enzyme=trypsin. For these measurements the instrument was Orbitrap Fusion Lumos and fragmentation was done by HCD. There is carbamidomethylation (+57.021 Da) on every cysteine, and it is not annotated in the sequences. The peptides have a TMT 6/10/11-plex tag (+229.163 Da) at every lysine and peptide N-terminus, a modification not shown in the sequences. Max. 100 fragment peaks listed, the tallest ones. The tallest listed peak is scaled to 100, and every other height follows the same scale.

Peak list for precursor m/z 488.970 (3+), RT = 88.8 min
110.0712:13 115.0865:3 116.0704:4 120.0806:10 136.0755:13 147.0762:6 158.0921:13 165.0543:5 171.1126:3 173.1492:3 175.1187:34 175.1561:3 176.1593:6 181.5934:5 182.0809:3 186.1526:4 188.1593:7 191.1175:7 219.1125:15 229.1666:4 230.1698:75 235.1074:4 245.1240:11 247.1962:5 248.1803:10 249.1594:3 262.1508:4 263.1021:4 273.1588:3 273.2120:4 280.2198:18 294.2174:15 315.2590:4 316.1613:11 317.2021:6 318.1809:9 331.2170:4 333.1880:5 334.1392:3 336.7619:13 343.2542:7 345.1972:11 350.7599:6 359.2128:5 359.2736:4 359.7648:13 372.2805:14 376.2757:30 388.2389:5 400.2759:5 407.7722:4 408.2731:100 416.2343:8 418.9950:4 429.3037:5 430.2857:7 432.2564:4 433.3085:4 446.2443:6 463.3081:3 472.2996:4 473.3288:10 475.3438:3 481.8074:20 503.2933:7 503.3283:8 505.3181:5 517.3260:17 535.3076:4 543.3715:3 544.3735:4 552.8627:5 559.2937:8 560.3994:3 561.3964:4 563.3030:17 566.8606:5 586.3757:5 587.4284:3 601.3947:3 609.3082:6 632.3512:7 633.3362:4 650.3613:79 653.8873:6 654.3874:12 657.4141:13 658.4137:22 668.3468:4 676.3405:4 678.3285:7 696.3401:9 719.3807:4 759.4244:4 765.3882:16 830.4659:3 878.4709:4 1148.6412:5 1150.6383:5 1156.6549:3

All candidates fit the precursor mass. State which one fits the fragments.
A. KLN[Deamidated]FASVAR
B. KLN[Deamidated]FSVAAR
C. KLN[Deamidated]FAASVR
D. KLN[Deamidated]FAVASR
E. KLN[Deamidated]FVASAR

It is D, KLN[Deamidated]FAVASR.

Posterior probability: 99%
Annotated peaks: y1+ = 175.1187 | y2+ = 262.1508 | y3+ = 333.1880 | y4+ = 432.2564 | y5+ = 503.2933 | y6+ = 650.3613 | y7+ = 765.3882 | y8+ = 878.4709 | b1+ = 587.4284 | b1++ = 294.2174 | b2++ = 350.7599 | b3++ = 408.2731 | b4++ = 481.8074 | b5++ = 517.3260 | b6++ = 566.8606 | y1-NH3+ = 158.0921 | y2-NH3+ = 245.1240 | y3-NH3+ = 316.1613 | y6-H2O+ = 632.3512 | y6-NH3+ = 633.3362 | internal FAV = 318.1809 | internal N[Deamidated]FA = 334.1392 | imm(F) = 120.0806 | whole tag = 230.1698